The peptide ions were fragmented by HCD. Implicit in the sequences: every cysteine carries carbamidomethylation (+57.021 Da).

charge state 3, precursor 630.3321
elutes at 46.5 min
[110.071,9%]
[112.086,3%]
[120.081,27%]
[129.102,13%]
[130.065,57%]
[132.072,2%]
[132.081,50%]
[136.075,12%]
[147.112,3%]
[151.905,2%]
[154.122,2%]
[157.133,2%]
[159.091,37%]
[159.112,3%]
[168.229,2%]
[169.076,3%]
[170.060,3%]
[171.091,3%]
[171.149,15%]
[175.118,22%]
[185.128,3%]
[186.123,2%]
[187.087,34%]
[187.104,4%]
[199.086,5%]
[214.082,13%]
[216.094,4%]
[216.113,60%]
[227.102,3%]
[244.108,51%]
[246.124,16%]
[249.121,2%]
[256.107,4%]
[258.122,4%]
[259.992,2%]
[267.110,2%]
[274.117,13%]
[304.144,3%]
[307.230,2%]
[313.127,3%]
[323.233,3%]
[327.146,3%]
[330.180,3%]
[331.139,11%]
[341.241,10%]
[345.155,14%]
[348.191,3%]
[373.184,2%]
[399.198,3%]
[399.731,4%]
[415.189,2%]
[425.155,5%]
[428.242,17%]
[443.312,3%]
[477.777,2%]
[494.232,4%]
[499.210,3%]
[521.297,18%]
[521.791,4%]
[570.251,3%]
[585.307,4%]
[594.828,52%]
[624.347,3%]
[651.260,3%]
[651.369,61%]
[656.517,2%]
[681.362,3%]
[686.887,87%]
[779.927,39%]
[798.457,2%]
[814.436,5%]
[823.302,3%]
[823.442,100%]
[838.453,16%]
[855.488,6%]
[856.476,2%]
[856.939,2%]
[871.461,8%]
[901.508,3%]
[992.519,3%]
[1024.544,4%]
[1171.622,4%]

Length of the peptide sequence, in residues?
Number of residues: 17.

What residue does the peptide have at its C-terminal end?
Arginine (R).

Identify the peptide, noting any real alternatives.
GWSWAIFSVGPVSPSRR
ID confidence: 99%

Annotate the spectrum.
823.442: y15++; 686.887: y13++; 651.369: y12++; 216.113: a2; 594.828: y11++; 244.108: b2; 779.927: y14++; 159.091: imm W; 120.081: imm F; 175.118: y1; 521.297: y10++; 428.242: y8++; 838.453: y8-NH3; 246.124: int WS-CO; 345.155: int SWA; 274.117: int WS; 331.139: b3; 814.436: y15-H2O++; 256.107: int WS-H2O; 1171.622: y11-NH3; 585.307: y5-NH3; 399.731: y7++; 258.122: int WA; 1024.544: y10-NH3; 185.128: int AI; 499.210: b4-H2O; 570.251: b5-H2O; 313.127: b3-H2O; 624.347: int PVSPSR; 327.146: int SWA-H2O; 330.180: int IFS-H2O; 348.191: int IFS; 112.086: imm R-NH3; 157.133: int AI-CO; 798.457: y7; 477.777: y9++

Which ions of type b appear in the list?
b2 and b3.

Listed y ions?
y1, y7, y8, y9, y10, y11, y12, y13, y14 and y15.

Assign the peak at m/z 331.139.
At m/z 331.139: b3, corresponding to the first 3 residues (GWS), charge 1+.